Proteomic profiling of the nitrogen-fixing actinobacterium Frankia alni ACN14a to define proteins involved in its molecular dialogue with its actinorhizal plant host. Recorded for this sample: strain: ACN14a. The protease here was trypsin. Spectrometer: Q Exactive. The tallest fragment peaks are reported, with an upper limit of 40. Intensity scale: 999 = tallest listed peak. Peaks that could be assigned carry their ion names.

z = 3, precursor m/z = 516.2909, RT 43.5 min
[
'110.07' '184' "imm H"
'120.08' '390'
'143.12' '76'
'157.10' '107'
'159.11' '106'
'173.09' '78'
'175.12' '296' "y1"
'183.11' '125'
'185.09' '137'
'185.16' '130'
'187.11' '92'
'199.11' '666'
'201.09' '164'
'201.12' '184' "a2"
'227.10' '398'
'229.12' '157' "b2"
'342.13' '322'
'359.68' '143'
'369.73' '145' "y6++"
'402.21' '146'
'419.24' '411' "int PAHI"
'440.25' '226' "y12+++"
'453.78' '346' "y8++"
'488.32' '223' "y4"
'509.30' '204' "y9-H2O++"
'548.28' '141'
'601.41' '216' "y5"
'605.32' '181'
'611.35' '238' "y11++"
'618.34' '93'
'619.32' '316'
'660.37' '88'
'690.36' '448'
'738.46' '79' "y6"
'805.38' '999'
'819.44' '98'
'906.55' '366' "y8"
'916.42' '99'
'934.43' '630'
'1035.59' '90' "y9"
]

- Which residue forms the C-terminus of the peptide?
  The residue is arginine (R).

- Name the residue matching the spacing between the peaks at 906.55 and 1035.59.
  Observed difference: 129.04. Matching residue: glutamate (E). Residue mass: 129.04.

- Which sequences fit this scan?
  LDPSVEPAHILTVR
Confidence: 0.99